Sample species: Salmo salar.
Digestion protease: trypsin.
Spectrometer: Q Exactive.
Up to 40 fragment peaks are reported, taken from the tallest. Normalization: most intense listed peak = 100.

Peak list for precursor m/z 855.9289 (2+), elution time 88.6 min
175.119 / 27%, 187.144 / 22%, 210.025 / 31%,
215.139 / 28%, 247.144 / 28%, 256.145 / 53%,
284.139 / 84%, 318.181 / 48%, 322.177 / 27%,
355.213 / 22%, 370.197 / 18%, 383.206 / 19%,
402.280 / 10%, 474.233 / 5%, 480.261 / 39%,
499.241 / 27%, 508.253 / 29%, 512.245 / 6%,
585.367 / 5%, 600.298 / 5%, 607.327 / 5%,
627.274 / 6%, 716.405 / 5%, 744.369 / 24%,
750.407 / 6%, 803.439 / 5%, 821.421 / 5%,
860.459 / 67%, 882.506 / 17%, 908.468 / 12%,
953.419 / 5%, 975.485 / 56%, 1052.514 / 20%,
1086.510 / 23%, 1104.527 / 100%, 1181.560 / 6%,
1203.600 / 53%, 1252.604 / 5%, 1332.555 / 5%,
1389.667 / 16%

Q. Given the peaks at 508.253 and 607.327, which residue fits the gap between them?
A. A difference of 99.074 is observed; it matches valine (V), residue mass 99.068.

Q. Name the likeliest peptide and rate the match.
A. (pyro)-QLPWVEDGSNAEVKR, probability 99%

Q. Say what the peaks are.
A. y(1)+ 175.12 | PW-CO internal 256.15 | PW internal 284.14 | b(3)+ 322.18 | PWV internal 383.21 | y(3)+ 402.28 | a(4)+ 480.26 | b(4)+ 508.25 | b(5)+ 607.33 | PWVED internal 627.27 | y(6)+ 716.41 | y(7)+ 803.44 | y(8)+ 860.46 | y(9)+ 975.49 | y(10)-H2O+ 1086.51 | y(10)+ 1104.53 | y(11)+ 1203.60 | y(12)+ 1389.67

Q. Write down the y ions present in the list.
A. y1, y3, y6, y7, y8, y9, y10, y11 and y12.